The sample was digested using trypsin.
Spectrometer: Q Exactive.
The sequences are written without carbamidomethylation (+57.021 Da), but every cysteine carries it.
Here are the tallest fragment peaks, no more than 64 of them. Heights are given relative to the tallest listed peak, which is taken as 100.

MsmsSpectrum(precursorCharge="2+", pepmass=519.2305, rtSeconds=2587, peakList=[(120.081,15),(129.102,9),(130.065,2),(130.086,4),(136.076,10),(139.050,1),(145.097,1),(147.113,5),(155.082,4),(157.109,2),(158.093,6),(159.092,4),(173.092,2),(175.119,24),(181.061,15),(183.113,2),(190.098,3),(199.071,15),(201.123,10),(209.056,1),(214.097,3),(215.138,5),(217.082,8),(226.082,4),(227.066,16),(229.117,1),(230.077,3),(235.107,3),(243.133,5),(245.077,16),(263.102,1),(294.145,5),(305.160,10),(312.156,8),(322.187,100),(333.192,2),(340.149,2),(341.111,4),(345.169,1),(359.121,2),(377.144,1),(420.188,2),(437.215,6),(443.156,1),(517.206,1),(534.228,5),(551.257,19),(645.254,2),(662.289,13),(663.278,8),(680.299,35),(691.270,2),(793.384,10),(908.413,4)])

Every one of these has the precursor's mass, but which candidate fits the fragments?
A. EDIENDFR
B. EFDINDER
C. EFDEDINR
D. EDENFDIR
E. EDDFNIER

Option A.

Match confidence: 99%
Peak identities: y1 175.119 | y2 322.187 | y3 437.215 | y4 551.257 | y5 680.299 | y6 793.384 | y7 908.413 | b2 245.077 | y1-H2O 157.109 | y1-NH3 158.093 | y2-NH3 305.160 | y3-NH3 420.188 | y4-NH3 534.228 | y5-H2O 662.289 | y5-NH3 663.278 | b2-H2O 227.066 | b3-H2O 340.149 | a2 217.082 | int(DI-CO) 201.123 | int(IE-CO) 215.138 | int(DI) 229.117 | int(ND) 230.077 | int(DF-CO) 235.107 | int(IE) 243.133 | int(DF) 263.102 | int(END-H2O) 341.111 | int(END) 359.121 | int(NDF) 377.144 | imm F 120.081